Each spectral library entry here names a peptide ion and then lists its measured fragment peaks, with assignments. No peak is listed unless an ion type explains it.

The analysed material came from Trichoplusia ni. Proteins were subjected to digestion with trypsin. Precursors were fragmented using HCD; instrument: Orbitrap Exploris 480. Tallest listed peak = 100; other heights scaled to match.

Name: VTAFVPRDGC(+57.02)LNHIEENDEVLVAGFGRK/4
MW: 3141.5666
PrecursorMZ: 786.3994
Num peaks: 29
173.128 15 a(2)+
183.113 8 b(2)-H2O+
185.164 11 int(VL-CO)
201.123 13 b(2)+
213.159 6 int(VL)
254.149 9 b(3)-H2O+
318.184 15 y(6)++
367.718 11 y(7)++
419.228 7 b(4)+
424.260 7 y(8)++
507.305 6 y(4)+
564.325 61 y(5)+
635.362 100 y(6)+
734.359 8 b(13)++
734.431 65 y(7)+
790.903 7 b(14)++
847.513 39 y(8)+
855.425 8 b(15)++
919.944 8 b(16)++
946.582 8 y(9)+
976.963 7 b(17)++
981.491 8 y(26)+++
1034.480 33 b(18)++
1090.493 11 b(19)-NH3++
1099.001 85 b(19)++
1140.027 9 b(20)-NH3++
1148.535 52 b(20)++
1205.077 16 b(21)++
1330.656 8 b(12)+
How sure: very high, 99%

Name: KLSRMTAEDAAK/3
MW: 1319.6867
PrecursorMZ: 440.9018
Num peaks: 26
129.102 96 y(1)-H2O+
130.086 53 y(1)-NH3+
147.113 64 y(1)+
200.139 7 y(2)-H2O+
218.150 24 y(2)+
225.159 3 b(2)-NH3+
289.187 23 y(3)+
316.114 4 int(AED)
404.214 7 y(4)+
435.227 30 precursor-NH3+++
450.733 5 b(8)-NH3++
459.245 4 b(8)++
507.755 4 b(9)-H2O++
508.247 30 b(9)-NH3++
516.760 24 b(9)++
533.256 4 y(5)+
540.261 58 y(10)++
543.766 8 b(10)-NH3++
552.279 6 b(10)++
587.798 9 b(11)++
596.803 100 y(11)++
604.294 6 y(6)+
705.339 4 y(7)+
975.456 19 y(9)-NH3+
1015.488 10 b(9)-NH3+
1032.512 8 b(9)+
How sure: very high, 99%

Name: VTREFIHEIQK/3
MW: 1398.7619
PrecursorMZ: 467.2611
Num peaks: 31
120.081 6 imm. F
129.102 65 y(1)-H2O+
130.086 29 y(1)-NH3+
147.113 25 y(1)+
257.161 7 y(2)-H2O+
258.144 13 y(2)-NH3+
267.108 13 int(HE)
275.171 7 y(2)+
327.682 22 y(5)++
362.182 6 int(IHE-H2O)
380.192 10 int(IHE)
388.255 11 y(3)+
442.242 64 b(7)++
461.586 8 precursor-NH3+++
486.266 9 b(4)+
499.289 5 y(4)-H2O+
506.764 100 b(8)++
508.250 5 int(HEIQ)
517.297 15 y(4)+
563.306 19 b(9)++
605.340 12 a(5)+
627.336 9 b(10)++
633.335 42 b(5)+
636.342 7 y(5)-H2O+
642.342 5 y(10)-NH3++
650.853 9 y(10)++
654.357 19 y(5)+
718.424 30 a(6)+
746.420 70 b(6)+
883.478 10 b(7)+
1012.519 9 b(8)+
How sure: very high, 99%